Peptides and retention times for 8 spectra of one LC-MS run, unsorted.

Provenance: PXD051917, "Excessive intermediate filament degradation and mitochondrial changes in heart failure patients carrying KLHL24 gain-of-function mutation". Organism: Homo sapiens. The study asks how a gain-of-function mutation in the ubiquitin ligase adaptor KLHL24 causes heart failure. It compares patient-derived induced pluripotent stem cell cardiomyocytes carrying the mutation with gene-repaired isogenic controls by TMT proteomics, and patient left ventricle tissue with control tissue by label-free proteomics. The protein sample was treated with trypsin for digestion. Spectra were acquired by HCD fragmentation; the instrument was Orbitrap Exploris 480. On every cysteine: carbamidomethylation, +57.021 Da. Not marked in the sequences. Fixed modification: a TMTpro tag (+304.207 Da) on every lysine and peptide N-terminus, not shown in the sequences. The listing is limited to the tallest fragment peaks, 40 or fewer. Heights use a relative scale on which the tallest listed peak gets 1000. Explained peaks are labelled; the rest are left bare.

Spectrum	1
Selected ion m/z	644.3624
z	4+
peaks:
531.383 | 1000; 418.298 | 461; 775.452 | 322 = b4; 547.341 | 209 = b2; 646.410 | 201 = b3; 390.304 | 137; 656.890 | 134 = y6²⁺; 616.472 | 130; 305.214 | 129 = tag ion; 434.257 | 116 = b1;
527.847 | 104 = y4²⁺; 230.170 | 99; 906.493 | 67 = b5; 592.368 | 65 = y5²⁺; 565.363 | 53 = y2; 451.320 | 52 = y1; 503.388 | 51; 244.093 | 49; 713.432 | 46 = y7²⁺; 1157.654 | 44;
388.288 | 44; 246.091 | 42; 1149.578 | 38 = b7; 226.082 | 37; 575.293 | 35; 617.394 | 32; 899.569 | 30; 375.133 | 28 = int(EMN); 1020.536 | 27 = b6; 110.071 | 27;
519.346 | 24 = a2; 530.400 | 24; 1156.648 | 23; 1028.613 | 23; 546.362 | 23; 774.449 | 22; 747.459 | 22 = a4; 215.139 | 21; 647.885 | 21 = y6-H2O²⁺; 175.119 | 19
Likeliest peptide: EIVEMNEIEEGKNK, 0.99
Eluted at 92.0 min

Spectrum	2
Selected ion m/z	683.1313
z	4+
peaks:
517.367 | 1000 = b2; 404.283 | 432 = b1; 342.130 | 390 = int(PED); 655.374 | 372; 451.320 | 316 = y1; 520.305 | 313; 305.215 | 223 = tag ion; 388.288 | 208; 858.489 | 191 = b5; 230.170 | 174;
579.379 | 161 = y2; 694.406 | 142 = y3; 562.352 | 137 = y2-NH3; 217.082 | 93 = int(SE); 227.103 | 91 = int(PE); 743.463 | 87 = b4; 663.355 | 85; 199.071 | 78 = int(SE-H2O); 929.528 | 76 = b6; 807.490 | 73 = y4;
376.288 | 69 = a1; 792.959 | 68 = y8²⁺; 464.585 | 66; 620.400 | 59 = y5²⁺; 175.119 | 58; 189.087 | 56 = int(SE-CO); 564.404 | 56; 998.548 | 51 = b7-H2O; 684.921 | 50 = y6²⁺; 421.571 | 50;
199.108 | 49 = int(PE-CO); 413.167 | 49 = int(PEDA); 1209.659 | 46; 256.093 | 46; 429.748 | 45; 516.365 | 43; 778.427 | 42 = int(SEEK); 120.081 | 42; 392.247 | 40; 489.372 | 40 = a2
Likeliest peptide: VIPEDASESEEKLDQK, 0.99
Eluted at 89.2 min

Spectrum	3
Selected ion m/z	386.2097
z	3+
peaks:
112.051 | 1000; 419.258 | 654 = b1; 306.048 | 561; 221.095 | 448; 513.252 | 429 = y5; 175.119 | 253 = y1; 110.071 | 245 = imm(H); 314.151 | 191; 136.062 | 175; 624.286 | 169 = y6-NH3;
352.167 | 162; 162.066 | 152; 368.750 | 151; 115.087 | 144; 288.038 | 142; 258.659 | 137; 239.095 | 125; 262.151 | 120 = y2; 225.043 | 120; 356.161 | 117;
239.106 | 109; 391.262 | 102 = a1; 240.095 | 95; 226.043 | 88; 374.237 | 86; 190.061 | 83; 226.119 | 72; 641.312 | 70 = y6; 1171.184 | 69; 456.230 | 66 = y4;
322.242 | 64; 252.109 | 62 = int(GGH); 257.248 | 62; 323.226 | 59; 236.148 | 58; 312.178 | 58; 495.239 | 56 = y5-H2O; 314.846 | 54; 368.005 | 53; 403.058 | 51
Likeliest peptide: NPQGGHSR, 0.99
Eluted at 23.0 min

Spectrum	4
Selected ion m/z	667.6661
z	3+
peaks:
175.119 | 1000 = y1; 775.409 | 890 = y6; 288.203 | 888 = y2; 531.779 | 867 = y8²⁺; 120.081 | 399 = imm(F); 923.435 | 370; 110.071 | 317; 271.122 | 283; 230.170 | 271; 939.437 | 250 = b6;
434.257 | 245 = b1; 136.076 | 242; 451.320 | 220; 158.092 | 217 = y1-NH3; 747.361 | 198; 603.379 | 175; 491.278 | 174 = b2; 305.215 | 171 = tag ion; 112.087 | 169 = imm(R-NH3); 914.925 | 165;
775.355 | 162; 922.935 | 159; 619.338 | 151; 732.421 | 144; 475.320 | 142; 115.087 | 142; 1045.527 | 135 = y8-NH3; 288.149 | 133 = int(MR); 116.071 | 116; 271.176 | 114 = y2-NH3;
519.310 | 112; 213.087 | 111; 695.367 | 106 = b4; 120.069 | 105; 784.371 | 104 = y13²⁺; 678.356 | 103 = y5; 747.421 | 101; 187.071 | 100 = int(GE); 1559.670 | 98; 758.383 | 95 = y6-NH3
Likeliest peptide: EGFGEDMRPFNELR, 0.99
Eluted at 93.8 min

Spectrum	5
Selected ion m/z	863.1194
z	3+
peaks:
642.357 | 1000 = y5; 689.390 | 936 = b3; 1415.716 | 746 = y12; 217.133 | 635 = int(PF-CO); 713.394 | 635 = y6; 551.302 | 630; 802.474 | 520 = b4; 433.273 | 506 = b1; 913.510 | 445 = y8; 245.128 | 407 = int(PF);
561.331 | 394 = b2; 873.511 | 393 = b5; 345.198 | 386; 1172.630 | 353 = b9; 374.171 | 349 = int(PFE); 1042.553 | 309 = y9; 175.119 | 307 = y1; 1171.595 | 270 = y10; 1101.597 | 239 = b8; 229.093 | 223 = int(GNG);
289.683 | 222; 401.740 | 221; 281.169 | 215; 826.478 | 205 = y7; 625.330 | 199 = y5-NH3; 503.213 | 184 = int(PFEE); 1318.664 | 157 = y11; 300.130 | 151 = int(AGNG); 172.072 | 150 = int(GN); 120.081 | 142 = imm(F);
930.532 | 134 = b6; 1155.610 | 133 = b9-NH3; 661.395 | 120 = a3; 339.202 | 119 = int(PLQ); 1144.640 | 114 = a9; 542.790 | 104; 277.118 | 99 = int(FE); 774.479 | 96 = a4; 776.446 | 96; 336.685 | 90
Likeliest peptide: QQQLAGNGAPFEESLAPLQER, 0.99
Eluted at 101.1 min

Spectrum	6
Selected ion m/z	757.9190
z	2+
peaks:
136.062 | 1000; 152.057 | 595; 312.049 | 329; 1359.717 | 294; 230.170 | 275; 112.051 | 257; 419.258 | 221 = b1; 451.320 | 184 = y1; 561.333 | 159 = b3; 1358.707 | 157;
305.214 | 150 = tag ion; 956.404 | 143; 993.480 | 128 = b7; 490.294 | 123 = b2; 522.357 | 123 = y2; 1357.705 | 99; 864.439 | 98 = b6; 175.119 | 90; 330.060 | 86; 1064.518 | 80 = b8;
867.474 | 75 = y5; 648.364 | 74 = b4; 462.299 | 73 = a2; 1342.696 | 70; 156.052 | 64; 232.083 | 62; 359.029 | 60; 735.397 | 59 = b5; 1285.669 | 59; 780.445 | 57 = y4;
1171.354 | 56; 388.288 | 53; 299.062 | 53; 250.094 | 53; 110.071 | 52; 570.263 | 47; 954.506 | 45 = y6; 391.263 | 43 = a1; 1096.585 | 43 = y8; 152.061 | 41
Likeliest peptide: NAASSEEAK, 0.99
Eluted at 50.7 min

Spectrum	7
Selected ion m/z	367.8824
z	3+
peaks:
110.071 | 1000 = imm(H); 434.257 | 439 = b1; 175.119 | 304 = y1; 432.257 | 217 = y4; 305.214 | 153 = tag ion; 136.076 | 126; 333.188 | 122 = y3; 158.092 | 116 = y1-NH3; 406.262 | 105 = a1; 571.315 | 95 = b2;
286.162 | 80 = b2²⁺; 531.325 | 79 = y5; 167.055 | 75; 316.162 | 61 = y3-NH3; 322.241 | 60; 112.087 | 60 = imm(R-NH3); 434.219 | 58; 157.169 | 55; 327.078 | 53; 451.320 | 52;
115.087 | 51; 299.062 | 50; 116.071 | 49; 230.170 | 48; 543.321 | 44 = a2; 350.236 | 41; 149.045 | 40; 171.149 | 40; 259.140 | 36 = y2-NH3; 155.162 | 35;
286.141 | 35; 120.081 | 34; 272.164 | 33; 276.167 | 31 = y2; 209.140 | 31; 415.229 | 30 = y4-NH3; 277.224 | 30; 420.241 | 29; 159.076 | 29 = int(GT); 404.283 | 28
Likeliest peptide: EHVVGTR, 0.99
Eluted at 40.0 min

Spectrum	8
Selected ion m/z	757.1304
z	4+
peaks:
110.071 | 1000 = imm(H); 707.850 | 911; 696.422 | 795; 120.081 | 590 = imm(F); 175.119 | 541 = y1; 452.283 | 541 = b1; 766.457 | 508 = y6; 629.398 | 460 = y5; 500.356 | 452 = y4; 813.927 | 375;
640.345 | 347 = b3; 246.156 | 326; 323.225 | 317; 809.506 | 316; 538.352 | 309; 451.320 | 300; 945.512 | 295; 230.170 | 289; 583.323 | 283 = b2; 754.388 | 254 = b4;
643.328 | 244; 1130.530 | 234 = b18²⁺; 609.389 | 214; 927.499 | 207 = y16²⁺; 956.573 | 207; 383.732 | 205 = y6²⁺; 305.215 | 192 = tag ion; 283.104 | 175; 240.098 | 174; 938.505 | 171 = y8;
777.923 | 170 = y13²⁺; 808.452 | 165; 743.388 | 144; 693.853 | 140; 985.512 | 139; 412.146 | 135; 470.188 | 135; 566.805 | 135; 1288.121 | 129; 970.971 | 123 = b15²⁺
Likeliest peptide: FMGNSSEDALDRELAFGDHELVIR, 0.99
Eluted at 112.3 min